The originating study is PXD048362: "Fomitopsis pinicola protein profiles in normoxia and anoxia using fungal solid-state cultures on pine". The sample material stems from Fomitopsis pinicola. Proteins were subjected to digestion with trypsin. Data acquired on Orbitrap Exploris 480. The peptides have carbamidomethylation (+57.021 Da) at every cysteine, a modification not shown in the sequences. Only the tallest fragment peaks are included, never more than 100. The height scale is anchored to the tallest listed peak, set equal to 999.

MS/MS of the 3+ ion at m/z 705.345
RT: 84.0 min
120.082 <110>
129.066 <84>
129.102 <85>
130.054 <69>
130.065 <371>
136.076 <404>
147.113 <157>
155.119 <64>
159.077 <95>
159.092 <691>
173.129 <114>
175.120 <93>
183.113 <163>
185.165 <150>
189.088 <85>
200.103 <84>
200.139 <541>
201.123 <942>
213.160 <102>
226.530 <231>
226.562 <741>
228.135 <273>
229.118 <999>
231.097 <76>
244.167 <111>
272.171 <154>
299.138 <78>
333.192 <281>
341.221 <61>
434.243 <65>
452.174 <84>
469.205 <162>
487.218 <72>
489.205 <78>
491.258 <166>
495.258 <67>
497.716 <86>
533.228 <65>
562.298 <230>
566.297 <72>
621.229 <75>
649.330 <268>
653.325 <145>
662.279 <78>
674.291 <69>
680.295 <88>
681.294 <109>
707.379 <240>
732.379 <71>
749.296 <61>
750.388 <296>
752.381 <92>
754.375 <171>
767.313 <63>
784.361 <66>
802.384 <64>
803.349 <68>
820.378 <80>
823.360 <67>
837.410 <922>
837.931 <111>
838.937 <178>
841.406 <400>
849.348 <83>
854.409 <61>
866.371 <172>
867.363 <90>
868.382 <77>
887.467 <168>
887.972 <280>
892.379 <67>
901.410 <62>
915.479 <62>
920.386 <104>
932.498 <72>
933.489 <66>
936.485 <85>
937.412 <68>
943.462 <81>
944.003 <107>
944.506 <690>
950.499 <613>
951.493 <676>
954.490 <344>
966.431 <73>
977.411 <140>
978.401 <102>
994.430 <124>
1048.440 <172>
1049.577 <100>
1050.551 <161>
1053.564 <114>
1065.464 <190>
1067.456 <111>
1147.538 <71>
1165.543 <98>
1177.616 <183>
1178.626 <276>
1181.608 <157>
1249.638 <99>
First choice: VEYSSNWAGAVLSTSAGTWK
Confidence in the match: 99%
Modifications: none
Molecular formula: C95H140N24O31
Matched intensity: 48%
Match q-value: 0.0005
Measured neutral mass: 2113.013 Da
Order taken from the database: V1-E2, Y3-N6
Annotated peaks: [(147.113, "y1+"), (333.192, "y2+"), (434.243, "y3+"), (491.258, "y4+"), (562.298, "y5+"), (649.330, "y6+"), (750.388, "y7+"), (837.410, "y8+"), (950.499, "y9+"), (1049.577, "y10+"), (1177.616, "y12+"), (943.462, "y18++"), (229.118, "b2+"), (680.295, "b6+"), (866.371, "b7+"), (937.412, "b8+"), (994.430, "b9+"), (1065.464, "b10+"), (129.102, "y1-H2O+"), (732.379, "y7-H2O+"), (820.378, "y8-NH3+"), (932.498, "y9-H2O+"), (662.279, "b6-H2O+"), (849.348, "b7-NH3+"), (920.386, "b8-NH3+"), (977.411, "b9-NH3+"), (1048.440, "b10-NH3+"), (201.123, "a2+"), (966.431, "a9+"), (129.066, "int(AG)"), (159.077, "int(SA)"), (185.165, "int(VL-CO)"), (189.088, "int(ST)"), (200.103, "int(AGA)"), (213.160, "int(VL)"), (228.135, "int(GAV)"), (341.221, "int(GAVL)"), (136.076, "imm(Y)"), (159.092, "imm(W)")]